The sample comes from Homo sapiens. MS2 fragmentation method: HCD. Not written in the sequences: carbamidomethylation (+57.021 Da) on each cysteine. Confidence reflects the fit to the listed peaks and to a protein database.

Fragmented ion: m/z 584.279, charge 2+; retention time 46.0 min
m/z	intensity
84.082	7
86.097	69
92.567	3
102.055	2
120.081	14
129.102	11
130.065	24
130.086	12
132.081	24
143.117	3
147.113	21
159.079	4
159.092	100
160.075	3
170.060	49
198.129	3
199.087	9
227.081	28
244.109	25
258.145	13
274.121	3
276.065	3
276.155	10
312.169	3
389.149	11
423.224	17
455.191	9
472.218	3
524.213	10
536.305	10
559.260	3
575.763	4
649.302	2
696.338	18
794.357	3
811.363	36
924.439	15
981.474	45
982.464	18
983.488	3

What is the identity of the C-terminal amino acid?
Lysine [K].

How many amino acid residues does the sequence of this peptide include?
A total of 9 residues.

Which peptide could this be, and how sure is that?
- WGIDCLFEK [99%]

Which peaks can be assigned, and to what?
159.09 (immonium W), 86.10 (immonium L/I), 981.47 (y8), 811.36 (y6), 244.11 (b2), 147.11 (y1), 696.34 (y5), 423.22 (y3), 924.44 (y7), 120.08 (immonium F), 258.15 (y2-18), 130.09 (y1-17), 389.15 (int(IDC)), 129.10 (y1-18), 276.16 (y2), 536.31 (y4), 84.08 (immonium K-17), 575.76 (p-17^2), 276.07 (int(DC)), 274.12 (int(CL)), 472.22 (b4), 102.06 (immonium E)

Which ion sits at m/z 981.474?
The peak at m/z 981.474 comes from y8, that is, the last 8 residues (GIDCLFEK), charge 1+.